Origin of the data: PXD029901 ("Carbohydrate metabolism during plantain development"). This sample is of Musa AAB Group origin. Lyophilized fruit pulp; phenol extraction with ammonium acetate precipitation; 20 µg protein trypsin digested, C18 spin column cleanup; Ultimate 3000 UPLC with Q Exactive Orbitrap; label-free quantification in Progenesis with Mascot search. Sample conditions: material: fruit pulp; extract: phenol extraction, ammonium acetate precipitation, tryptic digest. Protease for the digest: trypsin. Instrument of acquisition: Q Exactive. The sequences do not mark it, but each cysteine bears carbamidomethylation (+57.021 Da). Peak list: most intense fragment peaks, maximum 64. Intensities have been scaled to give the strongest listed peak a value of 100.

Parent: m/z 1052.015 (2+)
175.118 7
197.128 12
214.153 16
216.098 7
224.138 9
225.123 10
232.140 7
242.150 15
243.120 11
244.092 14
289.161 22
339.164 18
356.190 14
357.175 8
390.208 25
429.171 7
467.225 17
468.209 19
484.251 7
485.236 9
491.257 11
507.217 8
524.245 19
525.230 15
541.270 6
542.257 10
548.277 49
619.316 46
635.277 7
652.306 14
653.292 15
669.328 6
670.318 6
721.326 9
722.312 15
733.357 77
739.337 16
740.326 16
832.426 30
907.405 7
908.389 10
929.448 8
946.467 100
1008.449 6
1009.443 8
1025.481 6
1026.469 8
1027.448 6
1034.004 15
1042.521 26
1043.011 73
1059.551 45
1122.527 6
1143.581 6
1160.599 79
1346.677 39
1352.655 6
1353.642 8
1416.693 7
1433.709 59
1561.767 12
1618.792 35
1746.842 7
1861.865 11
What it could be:
* QLN(+0.98)QGQSWTINVNAGTTGGR (fairly high)
Formula: C87H139N29O32; Monoisotopic mass: 2102.0141 Da; Matched intensity: 88%; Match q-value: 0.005; From protein: (wild Malaysian banana) hypothetical protein (GSMUA_179380.1, A0A804JN51); Observed mass: 2102.015 Da; Stretches of unproven order: Q1-L2
Explained peaks: y1 +R 175.118 | y2 +G 232.140 | y3 +G 289.161 | y4 +T 390.208 | y5 +T 491.257 | y6 +G 548.277 | y7 +A 619.316 | y8 +N 733.357 | y9 +V 832.426 | y10 +N 946.467 | y11 +I 1059.551 | y12 +T 1160.599 | y13 +W 1346.677 | y14 +S 1433.709 | y15 +Q 1561.767 | y16 +G 1618.792 | y17 +Q 1746.842 | y18 +N(+0.98) 1861.865 | b2 +QL 242.150 | b3 +N(+0.98) 357.175 | b4 +Q 485.236 | b5 +G 542.257 | b6 +Q 670.318 | y10-NH3 929.448 | y11-NH3 1042.521 | y12-NH3 1143.581 | y14-NH3 1416.693 | b2-H2O 224.138 | b2-NH3 225.123 | b3-H2O 339.164 | b4-H2O 467.225 | b4-NH3 468.209 | b5-H2O 524.245 | b5-NH3 525.230 | b6-H2O 652.306 | b6-NH3 653.292 | b7-H2O 739.337 | b7-NH3 740.326 | b9-H2O 1026.469 | b9-NH3 1027.448 | b12-H2O 1352.655 | b12-NH3 1353.642 | a2 214.153 | prec-H2O²⁺ 1043.011 | internal-QS 216.098 | internal-N(+0.98)Q 244.092 | internal-N(+0.98)QGQ 429.171